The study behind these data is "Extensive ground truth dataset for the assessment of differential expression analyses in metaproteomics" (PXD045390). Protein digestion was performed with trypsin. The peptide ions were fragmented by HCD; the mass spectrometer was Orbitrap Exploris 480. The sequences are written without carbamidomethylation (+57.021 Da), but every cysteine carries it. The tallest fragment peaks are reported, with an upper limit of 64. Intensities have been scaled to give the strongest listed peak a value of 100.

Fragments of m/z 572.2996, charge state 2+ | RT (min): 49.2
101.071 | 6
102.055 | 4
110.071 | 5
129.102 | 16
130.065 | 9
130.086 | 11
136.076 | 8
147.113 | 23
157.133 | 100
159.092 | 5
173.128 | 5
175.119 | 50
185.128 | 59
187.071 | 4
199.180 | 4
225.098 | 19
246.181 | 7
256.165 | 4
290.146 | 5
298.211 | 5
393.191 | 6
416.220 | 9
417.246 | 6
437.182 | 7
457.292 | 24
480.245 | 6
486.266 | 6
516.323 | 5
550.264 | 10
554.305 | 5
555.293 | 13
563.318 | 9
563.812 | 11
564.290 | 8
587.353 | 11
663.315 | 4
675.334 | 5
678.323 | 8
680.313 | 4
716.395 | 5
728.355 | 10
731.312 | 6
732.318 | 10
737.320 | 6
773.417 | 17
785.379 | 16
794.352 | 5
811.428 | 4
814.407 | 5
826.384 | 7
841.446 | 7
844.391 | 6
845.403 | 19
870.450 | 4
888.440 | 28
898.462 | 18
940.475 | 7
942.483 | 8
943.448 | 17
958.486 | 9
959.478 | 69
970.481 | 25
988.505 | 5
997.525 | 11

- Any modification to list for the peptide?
  No, none.

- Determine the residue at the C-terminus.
  Residue: lysine (K).

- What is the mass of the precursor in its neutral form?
  1142.585 Da [(m/z − 1.00728) × 2].

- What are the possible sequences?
  AIADGEAAQGIK
Certainty: fairly high

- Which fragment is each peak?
  Q immonium = 101.071, E immonium = 102.055, y1-H2O = 129.102, y1-NH3 = 130.086, y1 = 147.113, a2 = 157.133, b2 = 185.128, int AD = 187.071, b3 = 256.165, y10 2+ = 480.245, y6 = 587.353, y7 = 716.395, y8 = 773.417, y9 = 888.440, y10 = 959.478
Looks chimeric with: SHPAWTGGNQQLM[+15.9949]DR, 3+, precursor 571.93. Ions: y1 = 175.119, b2 = 225.098, y2 = 290.146, b4 = 393.191, y3 = 437.182, y4 = 550.264, y5 = 678.323, b6 = 680.313